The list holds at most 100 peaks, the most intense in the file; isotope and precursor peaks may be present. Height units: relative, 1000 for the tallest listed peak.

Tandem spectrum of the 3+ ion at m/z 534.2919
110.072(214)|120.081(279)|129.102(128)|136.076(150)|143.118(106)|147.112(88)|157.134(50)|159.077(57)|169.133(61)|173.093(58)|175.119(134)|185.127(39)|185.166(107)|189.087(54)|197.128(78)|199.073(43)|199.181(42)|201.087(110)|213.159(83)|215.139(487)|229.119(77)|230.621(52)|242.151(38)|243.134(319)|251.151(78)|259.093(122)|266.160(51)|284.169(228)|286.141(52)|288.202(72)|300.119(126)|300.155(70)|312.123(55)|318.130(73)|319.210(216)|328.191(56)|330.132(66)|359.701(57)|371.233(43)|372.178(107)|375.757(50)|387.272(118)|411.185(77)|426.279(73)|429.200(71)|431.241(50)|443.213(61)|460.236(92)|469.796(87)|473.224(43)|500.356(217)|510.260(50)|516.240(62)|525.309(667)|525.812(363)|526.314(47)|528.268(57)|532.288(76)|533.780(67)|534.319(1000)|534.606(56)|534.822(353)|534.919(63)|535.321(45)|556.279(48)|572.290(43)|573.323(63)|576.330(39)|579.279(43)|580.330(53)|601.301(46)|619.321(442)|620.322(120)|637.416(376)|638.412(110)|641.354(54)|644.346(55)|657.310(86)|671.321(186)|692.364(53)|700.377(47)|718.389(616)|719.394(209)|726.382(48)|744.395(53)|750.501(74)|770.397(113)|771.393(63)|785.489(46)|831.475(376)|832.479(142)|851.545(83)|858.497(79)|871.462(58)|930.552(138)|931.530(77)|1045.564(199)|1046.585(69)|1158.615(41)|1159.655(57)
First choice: LEEALDVIVSTFHK 99%
Modifications: none
Precursor error: +1.9 ppm
Intensity explained: 46%
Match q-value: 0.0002
Peptide ends: one end was not made by the enzyme
What each peak is: 110.07 Imm-H, 120.08 Imm-F, 129.10 y(1)-H2O, 147.11 y(1), 157.13 internal-AL-CO, 173.09 internal-EA-CO, 185.13 internal-AL, 185.17 internal-VI-CO, 189.09 internal-ST, 201.09 internal-EA, 213.16 internal-VI, 215.14 a(2), 229.12 internal-LD, 243.13 b(2), 259.09 internal-EE, 266.16 y(2)-H2O, 284.17 y(2), 300.16 internal-ALD, 330.13 internal-EEA, 359.70 y(6)(2+), 372.18 b(3), 429.20 internal-EALD, 431.24 y(3), 443.21 b(4), 532.29 y(4), 601.30 y(5)-H2O, 619.32 y(5), 620.32 y(5) isotope, 671.32 b(6), 700.38 y(6)-H2O, 718.39 y(6), 719.39 y(6) isotope, 744.40 y(13)(2+), 770.40 b(7), 771.39 b(7) isotope, 831.48 y(7), 832.48 y(7) isotope, 930.55 y(8), 1045.56 y(9)

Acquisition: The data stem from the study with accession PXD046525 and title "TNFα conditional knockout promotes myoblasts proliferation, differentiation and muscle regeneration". Species of origin: Mus musculus. Experimental condition: material: primary myoblasts; genotype: floxed control (Tnf flox); time: 2 days differentiation; extract: cytoplasmic protein fraction. The digest was prepared with trypsin. Instrument: Orbitrap Exploris 480 (fragmentation by HCD).